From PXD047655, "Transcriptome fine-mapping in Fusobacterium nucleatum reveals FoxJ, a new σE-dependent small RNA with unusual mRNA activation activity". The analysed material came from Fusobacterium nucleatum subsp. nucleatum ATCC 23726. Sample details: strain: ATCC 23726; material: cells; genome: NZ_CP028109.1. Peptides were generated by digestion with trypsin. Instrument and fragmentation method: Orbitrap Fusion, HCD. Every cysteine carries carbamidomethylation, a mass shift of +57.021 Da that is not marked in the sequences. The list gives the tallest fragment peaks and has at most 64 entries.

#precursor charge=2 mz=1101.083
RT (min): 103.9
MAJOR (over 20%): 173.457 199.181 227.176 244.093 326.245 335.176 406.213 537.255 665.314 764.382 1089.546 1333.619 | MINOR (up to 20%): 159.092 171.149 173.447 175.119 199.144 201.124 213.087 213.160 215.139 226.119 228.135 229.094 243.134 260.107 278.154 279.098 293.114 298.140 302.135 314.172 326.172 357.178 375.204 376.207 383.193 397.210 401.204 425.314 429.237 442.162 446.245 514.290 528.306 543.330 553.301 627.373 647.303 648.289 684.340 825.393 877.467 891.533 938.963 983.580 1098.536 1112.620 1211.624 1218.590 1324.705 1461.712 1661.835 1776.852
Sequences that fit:
1. LIVVN[Deamidated]SLKDEPDIVQMAGMK (prob. 99%)
Calculated mass: 2200.1483 Da
Matched intensity: 69%
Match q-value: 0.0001
Measured neutral mass: 2200.151 Da
Marked peaks:
int(VV-28): 171.149
int(VV): 199.144
a2: 199.181
int(SL): 201.124
int(PD): 213.087
int(IV): 213.160
b2: 227.176
int(VQ): 228.135
int(QM): 260.107
y2: 278.154
int(VN[Deamidated]S): 302.135
int(VVN[Deamidated]): 314.172
int(PDI): 326.172
b3: 326.245
y3: 335.176
int(VVN[Deamidated]S): 401.204
y4: 406.213
b4: 425.314
y5: 537.255
int(PDIVQ): 553.301
b6: 627.373
y6-17: 648.289
y6: 665.314
int(PDIVQM): 684.340
y7: 764.382
y8: 877.467
b9: 983.580
y10: 1089.546
b10: 1112.620
y11: 1218.590
b12: 1324.705
y12: 1333.619
y13: 1461.712
y15: 1661.835
y16: 1776.852